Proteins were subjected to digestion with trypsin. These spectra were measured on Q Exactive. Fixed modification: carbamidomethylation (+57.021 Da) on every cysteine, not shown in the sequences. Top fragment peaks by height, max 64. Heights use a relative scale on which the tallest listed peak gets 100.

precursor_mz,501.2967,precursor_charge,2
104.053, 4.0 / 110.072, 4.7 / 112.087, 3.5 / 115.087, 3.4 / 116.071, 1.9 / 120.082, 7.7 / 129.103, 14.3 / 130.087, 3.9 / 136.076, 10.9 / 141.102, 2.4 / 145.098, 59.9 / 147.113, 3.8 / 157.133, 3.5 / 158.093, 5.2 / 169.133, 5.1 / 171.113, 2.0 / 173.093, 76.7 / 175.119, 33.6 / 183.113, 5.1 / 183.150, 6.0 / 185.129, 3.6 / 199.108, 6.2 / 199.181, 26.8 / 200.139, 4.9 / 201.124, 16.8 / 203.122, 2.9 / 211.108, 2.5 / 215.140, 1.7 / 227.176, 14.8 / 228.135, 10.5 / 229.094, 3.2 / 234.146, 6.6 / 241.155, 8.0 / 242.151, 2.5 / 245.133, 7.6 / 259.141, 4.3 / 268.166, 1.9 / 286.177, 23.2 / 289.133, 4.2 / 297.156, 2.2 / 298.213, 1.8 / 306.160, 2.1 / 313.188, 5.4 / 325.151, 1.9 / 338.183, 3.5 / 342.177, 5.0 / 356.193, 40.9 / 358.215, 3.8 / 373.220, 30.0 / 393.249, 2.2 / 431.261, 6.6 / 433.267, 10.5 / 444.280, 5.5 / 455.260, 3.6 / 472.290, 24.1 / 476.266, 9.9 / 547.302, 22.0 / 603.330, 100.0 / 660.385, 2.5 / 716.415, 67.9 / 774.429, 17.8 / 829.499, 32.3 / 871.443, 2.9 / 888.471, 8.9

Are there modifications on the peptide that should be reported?
No, there is none to report.

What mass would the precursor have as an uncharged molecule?
Computed: 1000.579 Da. Method: (m/z − 1.00728) × 2.

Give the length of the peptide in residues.
Residues: 9.

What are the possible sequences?
TALIMVPTR
Chance of being right: 0.99

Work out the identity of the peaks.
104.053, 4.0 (Imm-M) / 110.072, 4.7 (?) / 112.087, 3.5 (Imm-R-NH3) / 115.087, 3.4 (?) / 116.071, 1.9 (?) / 120.082, 7.7 (?) / 129.103, 14.3 (?) / 130.087, 3.9 (?) / 136.076, 10.9 (?) / 141.102, 2.4 (?) / 145.098, 59.9 (a2) / 147.113, 3.8 (?) / 157.133, 3.5 (int. AL-CO) / 158.093, 5.2 (y1-NH3) / 169.133, 5.1 (?) / 171.113, 2.0 (int. PT-CO) / 173.093, 76.7 (b2) / 175.119, 33.6 (y1) / 183.113, 5.1 (?) / 183.150, 6.0 (?) / 185.129, 3.6 (int. AL) / 199.108, 6.2 (int. PT) / 199.181, 26.8 (int. LI-CO) / 200.139, 4.9 (?) / 201.124, 16.8 (?) / 203.122, 2.9 (?) / 211.108, 2.5 (?) / 215.140, 1.7 (?) / 227.176, 14.8 (int. LI) / 228.135, 10.5 (y4-NH3^2) / 229.094, 3.2 (?) / 234.146, 6.6 (?) / 241.155, 8.0 (?) / 242.151, 2.5 (?) / 245.133, 7.6 (int. IM) / 259.141, 4.3 (y2-NH3) / 268.166, 1.9 (b3-H2O) / 286.177, 23.2 (b3) / 289.133, 4.2 (?) / 297.156, 2.2 (?) / 298.213, 1.8 (int. ALI) / 306.160, 2.1 (?) / 313.188, 5.4 (?) / 325.151, 1.9 (?) / 338.183, 3.5 (?) / 342.177, 5.0 (?) / 356.193, 40.9 (y3-NH3) / 358.215, 3.8 (int. LIM) / 373.220, 30.0 (y3) / 393.249, 2.2 (?) / 431.261, 6.6 (?) / 433.267, 10.5 (?) / 444.280, 5.5 (?) / 455.260, 3.6 (y4-NH3) / 472.290, 24.1 (y4) / 476.266, 9.9 (?) / 547.302, 22.0 (?) / 603.330, 100.0 (y5) / 660.385, 2.5 (?) / 716.415, 67.9 (y6) / 774.429, 17.8 (?) / 829.499, 32.3 (y7) / 871.443, 2.9 (?) / 888.471, 8.9 (?)
Apparently also in the isolation window: INNLAGLMR/2 at m/z 501.28, with 306.160 = y2 | 342.177 = b3 | 476.266 = y4 | 547.302 = y5 | 660.385 = y6 | 774.429 = y7 | 888.471 = y8